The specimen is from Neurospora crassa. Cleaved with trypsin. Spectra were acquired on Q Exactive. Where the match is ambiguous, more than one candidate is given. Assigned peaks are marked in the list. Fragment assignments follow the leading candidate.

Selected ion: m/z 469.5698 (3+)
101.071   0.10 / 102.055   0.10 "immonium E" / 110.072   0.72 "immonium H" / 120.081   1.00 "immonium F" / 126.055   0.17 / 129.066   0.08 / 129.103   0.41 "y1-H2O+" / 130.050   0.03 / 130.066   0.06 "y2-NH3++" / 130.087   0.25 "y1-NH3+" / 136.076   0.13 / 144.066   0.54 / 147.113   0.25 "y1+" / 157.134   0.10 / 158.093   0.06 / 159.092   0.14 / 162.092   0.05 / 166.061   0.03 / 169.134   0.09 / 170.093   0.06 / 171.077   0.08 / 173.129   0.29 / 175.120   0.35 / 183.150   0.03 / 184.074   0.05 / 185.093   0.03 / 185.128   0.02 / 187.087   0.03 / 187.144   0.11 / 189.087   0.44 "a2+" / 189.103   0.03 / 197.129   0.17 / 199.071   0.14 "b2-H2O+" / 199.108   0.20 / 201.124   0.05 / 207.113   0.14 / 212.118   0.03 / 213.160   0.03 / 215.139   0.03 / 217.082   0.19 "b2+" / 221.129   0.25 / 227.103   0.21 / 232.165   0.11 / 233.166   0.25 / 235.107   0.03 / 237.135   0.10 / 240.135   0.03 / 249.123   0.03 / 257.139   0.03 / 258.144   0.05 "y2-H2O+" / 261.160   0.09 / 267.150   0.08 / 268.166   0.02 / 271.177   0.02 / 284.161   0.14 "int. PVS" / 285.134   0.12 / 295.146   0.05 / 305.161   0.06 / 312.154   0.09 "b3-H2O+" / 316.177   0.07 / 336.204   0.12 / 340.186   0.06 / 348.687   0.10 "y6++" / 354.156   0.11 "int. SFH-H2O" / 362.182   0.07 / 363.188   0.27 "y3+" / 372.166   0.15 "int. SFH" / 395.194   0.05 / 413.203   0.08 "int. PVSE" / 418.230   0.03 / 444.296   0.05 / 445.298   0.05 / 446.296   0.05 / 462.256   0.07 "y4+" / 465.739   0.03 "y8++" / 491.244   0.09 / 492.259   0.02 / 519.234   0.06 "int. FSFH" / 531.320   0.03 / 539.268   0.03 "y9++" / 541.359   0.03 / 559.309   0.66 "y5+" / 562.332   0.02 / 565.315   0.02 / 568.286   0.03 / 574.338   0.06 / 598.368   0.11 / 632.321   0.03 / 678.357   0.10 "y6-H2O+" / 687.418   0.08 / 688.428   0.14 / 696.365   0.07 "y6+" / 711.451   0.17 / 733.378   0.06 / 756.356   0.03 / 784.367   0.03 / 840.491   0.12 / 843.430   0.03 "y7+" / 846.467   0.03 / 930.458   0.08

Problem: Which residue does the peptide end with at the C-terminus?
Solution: K = lysine.

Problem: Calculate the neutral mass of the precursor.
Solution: Multiplying (m/z − 1.00728) by 3 gives a neutral mass of 1405.688 Da.

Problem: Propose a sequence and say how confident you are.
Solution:
* DTLFSFHPVSEK (confidence 99%)